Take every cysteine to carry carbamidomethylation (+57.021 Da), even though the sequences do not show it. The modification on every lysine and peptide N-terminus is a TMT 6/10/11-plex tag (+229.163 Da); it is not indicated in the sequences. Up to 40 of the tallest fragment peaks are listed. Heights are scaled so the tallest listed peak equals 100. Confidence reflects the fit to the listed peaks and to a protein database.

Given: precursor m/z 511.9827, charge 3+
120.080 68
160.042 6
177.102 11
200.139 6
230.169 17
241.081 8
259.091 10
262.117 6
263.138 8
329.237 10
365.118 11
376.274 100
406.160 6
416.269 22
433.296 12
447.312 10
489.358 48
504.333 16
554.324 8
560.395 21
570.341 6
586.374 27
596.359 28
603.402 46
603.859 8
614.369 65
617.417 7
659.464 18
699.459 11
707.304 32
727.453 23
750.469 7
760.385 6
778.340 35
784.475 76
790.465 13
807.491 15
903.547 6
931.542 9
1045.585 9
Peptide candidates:
1) VSPTLGFNIK (0.99)
PTMs: only the fixed ones
Molecular formula: C66[13C]8H122N14[15N]2O18
Share of listed intensity explained: 71%
Backbone bonds with an ion: 8 of 9
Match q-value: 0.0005
Protein match: Putative ADP-ribosylation factor (CTHT_0022370, G0S432)
Location: 42-51
Peak annotations:
120.080,imm(F)
230.169,whole tag
262.117,internal FN
329.237,b1
376.274,y1
416.269,b2
489.358,y2
586.374,y3-NH3
596.359,b4-H2O
603.402,y3
614.369,b4
699.459,a5
727.453,b5
750.469,y4
784.475,b6
790.465,y5-NH3
807.491,y5
903.547,y6-NH3
931.542,b7
1045.585,b8

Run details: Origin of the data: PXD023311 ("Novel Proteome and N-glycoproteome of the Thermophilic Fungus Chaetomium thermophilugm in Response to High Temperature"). The specimen is from Thermochaetoides thermophila. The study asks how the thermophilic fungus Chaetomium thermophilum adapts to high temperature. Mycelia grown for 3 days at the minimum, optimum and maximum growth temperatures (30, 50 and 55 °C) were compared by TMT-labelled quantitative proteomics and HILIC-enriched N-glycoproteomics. The sample: strain: CGMCC 3.17990; material: mycelium; medium: CCM medium; time: 3 days growth; temperature: 30, 50 and 55 °C mixed in one TMT set; fraction: 12. Peptides were generated by digestion with trypsin. Tandem mass spectra were obtained on Q Exactive Plus by means of HCD fragmentation.